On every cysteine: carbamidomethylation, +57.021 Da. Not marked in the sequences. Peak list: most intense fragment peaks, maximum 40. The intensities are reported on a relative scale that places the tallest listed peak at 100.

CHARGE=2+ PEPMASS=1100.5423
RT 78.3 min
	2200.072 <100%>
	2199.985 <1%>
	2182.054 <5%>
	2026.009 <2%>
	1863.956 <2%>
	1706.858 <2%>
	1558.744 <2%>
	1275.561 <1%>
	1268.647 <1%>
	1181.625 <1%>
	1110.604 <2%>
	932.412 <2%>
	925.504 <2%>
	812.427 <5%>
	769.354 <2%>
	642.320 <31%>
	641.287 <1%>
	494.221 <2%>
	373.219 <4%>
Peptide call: SSYGVFQYSAGQLGLPGDPTR
Probability: 99%
Mods: none | Molecular formula: C98H146N26O32 | Calculated monoisotopic mass: 2199.0596 Da | Explained intensity: 95% | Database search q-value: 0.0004 | From protein: Virion protein (A0A6M4B745) | Residues: 22-42 | Peptide ends: one end was not made by the enzyme | Order not shown by the fragments: Y3-V5, G11-Q12, G14-L15, P16-D18, P19-R21
Interpreted peaks: y3 (373.22) | b5 (494.22) | b6 (641.29) | y6 (642.32) | b7 (769.35) | y8 (812.43) | y9 (925.50) | b8 (932.41) | y11 (1110.60) | y12 (1181.63) | y13 (1268.65) | b12 (1275.56) | b15 (1558.74) | y16 (1706.86) | y19 (2026.01) | prec (2200.07)

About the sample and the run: Digest: trypsin. The instrument used was timsTOF HT.